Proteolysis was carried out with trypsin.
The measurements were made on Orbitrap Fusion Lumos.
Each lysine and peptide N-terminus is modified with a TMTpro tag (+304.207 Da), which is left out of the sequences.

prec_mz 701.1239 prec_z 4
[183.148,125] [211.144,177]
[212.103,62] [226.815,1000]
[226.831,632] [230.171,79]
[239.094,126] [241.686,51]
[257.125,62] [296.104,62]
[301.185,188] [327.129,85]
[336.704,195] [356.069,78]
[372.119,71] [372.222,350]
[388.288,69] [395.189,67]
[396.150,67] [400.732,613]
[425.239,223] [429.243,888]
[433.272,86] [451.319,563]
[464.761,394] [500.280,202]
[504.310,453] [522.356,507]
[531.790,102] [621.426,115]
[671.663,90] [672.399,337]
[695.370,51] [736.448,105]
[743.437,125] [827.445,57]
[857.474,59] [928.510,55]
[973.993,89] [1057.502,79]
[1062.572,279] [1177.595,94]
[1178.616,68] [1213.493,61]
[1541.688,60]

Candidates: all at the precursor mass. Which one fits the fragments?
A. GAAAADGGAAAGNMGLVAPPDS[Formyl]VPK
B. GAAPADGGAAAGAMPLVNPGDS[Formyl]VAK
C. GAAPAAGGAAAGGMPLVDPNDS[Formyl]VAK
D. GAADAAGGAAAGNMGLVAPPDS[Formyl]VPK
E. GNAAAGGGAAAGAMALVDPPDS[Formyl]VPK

Chosen: C (GAAPAAGGAAAGGMPLVDPNDS[Formyl]VAK).

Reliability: high, 90%
Marked peaks: 257.125 int AAGG, 327.129 int DPN, 425.239 int PLVD, 433.272 b2, 451.319 y1, 504.310 b3, 522.356 y2, 531.790 y7^2, 621.426 y3, 672.399 b5, 695.370 y10^2, 736.448 y4, 743.437 b6, 857.474 b8, 928.510 b9, 1062.572 y7, 1177.595 y8